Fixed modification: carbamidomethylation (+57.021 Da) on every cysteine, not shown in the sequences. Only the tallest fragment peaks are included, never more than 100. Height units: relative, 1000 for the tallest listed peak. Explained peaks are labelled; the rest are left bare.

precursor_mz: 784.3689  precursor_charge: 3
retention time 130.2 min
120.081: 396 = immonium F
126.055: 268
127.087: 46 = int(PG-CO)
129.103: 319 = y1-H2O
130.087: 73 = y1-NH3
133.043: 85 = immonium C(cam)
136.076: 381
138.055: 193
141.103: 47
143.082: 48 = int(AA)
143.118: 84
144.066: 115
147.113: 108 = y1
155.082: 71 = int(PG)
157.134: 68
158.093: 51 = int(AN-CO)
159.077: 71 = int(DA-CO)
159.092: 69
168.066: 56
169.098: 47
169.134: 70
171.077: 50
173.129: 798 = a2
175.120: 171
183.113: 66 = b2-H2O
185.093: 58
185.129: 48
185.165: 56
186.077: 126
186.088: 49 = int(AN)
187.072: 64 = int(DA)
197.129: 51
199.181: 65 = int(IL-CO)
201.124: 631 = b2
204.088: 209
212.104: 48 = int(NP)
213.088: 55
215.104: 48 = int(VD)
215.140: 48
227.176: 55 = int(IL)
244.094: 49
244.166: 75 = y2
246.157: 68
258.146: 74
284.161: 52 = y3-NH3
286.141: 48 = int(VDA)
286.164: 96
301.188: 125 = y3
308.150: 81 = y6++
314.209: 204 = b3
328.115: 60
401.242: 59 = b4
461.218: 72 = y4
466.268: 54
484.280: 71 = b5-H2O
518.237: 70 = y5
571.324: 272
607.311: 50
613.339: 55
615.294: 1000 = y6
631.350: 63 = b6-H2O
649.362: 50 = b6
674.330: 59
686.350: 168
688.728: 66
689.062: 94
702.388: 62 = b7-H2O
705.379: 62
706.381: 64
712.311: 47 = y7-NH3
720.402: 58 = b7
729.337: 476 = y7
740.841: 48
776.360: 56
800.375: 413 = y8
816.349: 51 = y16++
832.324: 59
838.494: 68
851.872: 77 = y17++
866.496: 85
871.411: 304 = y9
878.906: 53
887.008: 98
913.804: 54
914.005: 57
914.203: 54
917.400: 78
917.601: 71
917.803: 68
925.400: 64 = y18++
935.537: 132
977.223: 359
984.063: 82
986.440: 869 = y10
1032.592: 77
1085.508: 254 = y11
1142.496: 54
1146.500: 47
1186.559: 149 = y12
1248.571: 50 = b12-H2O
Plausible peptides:
- SILSTFAGNNCTVDAANPGCGPK, probability 99%
Modified residues: only the fixed ones; Molecular formula: C97H155N29O35S2; Theoretical neutral mass: 2350.0682 Da; Precursor mass error: +7.1 ppm; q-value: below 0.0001

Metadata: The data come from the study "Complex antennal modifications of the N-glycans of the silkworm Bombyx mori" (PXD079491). Organism(s): Bombyx mori. Sample details: extract: HILIC glycopeptide enrichment, trypsin in-solution digest. The protease here was trypsin. Instrument: Q Exactive HF, HCD.